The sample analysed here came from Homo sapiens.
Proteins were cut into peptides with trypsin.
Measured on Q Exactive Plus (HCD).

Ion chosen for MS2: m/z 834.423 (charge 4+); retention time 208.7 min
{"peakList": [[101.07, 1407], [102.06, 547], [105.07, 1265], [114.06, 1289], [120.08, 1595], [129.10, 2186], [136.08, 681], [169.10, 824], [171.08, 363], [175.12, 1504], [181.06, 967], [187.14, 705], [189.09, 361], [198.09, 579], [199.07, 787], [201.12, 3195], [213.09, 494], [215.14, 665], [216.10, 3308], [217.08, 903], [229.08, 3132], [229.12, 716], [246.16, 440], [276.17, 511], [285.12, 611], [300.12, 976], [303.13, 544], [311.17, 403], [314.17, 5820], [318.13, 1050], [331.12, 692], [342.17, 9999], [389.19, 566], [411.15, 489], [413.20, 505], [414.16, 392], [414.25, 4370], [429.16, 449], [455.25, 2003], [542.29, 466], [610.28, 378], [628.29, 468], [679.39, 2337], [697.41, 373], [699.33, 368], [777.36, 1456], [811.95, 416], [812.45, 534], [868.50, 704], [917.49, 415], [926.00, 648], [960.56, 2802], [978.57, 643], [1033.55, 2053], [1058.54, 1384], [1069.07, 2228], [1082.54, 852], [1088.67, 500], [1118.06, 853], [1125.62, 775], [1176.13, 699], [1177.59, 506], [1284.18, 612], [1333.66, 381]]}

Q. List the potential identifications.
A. (+42.01)-ADILSQSETLASQDLSGDFKKPALPVS(+79.97)PAAR
Estimated probability: 0.99
Competing matches: none close

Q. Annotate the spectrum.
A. 101.07 is immonium Q, 102.06 is immonium E, 114.06 is b1, 120.08 is immonium F, 169.10 is internal-PA, 175.12 is y1, 187.14 is internal-TL-CO, 189.09 is internal-SE-CO, 198.09 is internal-SQ-H2O, 199.07 is internal-SE-H2O, 201.12 is internal-LS, 215.14 is internal-TL, 216.10 is internal-SQ, 217.08 is internal-SE, 229.08 is b2, 229.12 is internal-DI, 246.16 is y2, 276.17 is internal-FK, 285.12 is internal-SQS-H2O, 300.12 is internal-SET-H2O, 303.13 is internal-SQS, 314.17 is a3, 318.13 is internal-SET, 331.12 is internal-SQD, 342.17 is b3, 389.19 is y7++, 414.25 is y4, 455.25 is b4, 542.29 is b5, 679.39 is y7-H3PO4, 777.36 is y7, 811.95 is y16-H3PO4++, 812.45 is y16-H3PO4++ isotope, 868.50 is y17-H3PO4++, 917.49 is y17++, 926.00 is y18-H3PO4++, 960.56 is y10-H3PO4, 1033.55 is y20-H3PO4++, 1058.54 is y10, 1069.07 is y21-H3PO4++, 1082.54 is y20++, 1118.06 is y21++, 1125.62 is y22-H3PO4++, 1176.13 is y23-H3PO4++, 1284.18 is y25-H3PO4++

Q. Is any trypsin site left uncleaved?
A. Count: 1. Location: after K20.

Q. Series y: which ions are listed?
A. y1, y2, y4, y7, y10, y17, y20 and y21.